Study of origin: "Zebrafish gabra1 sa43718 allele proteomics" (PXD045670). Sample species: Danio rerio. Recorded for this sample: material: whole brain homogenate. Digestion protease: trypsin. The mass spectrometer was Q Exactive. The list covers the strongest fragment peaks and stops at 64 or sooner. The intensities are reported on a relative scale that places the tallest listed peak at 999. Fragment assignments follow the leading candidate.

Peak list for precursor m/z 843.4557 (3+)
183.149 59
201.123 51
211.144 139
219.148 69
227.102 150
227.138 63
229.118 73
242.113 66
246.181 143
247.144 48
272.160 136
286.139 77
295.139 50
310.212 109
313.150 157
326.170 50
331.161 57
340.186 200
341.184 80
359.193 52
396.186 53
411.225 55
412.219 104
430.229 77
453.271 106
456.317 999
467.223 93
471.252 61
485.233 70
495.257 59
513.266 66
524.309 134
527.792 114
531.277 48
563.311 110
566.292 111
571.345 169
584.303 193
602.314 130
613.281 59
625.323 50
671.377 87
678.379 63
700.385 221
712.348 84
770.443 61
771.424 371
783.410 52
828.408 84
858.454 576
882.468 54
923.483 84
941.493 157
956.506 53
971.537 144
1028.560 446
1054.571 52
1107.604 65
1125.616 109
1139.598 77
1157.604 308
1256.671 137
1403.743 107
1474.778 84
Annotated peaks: y_2 +VK (246.181) | y_4 +PL (456.317) | y_5 +D (571.345) | y_6 +E (700.385) | y_7 +A (771.424) | y_8 +S (858.454) | y_9 +L (971.537) | y_10 +G (1028.560) | y_11 +E (1157.604) | y_12 +V (1256.671) | y_13 +F (1403.743) | y_14 +A (1474.778) | b_3 +TAV (272.160) | b_4 +S (359.193) | b_5 +A (430.229) | b_6 +T (531.277) | b_7 +A (602.314) | b_9 +PE (828.408) | b_10 +I (941.493) | b_11 +I (1054.571) | b_12 +A (1125.616) | y_11-18 (1139.598) | b_4-18 (341.184) | b_5-18 (412.219) | b_6-18 (513.266) | b_7-18 (584.303) | b_10-18 (923.483) | b_12-18 (1107.604) | internal PL-28 (183.149) | internal LS (201.123) | internal PL (211.144) | internal FV-28 (219.148) | internal PE (227.102) | internal VE (229.118) | internal FV (247.144) | internal VEG (286.139) | internal PLV (310.212) | internal DPL (326.170) | internal SATA (331.161) | internal PEI (340.186) | internal APEI (411.225) | internal PEII (453.271) | internal PEIIA (524.309) | internal PEIIAF (671.377)
Likeliest peptide: TAVSATAPEIIAFVEGLSAEDPLVK (99%)
Modifications: none; Molecular formula: C114H186N26O38; Monoisotopic mass: 2527.3421 Da; Precursor mass error: +1.2 ppm; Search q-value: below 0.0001; Source protein: Guanine nucleotide-binding protein subunit gamma (gngt2b, E7F1F5); Position in protein: 27-51; Observed mass: 2527.345 Da